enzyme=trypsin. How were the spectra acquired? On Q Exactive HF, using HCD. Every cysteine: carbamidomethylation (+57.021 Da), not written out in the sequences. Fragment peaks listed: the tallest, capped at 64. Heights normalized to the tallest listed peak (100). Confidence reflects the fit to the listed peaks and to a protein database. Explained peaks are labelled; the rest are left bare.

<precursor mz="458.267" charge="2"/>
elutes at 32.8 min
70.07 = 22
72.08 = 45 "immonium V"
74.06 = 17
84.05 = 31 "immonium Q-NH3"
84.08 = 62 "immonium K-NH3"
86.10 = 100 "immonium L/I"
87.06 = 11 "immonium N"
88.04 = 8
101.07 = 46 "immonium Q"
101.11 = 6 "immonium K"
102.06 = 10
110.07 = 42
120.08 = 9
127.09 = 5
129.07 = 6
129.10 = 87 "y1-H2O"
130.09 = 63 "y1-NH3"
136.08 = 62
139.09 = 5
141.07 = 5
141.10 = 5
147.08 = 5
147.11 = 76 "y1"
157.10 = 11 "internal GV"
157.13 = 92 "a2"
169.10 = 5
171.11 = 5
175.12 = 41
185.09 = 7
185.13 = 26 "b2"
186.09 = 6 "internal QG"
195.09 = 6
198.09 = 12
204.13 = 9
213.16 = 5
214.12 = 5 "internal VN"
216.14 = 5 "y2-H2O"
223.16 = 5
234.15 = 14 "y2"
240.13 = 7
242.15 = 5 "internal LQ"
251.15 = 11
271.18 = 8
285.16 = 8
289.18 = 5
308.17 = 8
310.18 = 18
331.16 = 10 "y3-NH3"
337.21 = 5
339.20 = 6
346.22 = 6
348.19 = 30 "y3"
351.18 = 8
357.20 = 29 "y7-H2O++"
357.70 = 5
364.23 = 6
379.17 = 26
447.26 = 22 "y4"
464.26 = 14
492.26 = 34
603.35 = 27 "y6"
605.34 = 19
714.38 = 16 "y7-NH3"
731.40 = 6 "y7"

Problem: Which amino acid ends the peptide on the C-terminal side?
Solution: Lysine, i.e. K.

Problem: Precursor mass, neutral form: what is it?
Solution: It is 914.519 Da, since (m/z − 1.00728) × 2 gives that value.

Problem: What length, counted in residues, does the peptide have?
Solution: Its length is 9 residues.

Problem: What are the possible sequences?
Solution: ALQGVVNSK, probability 0.99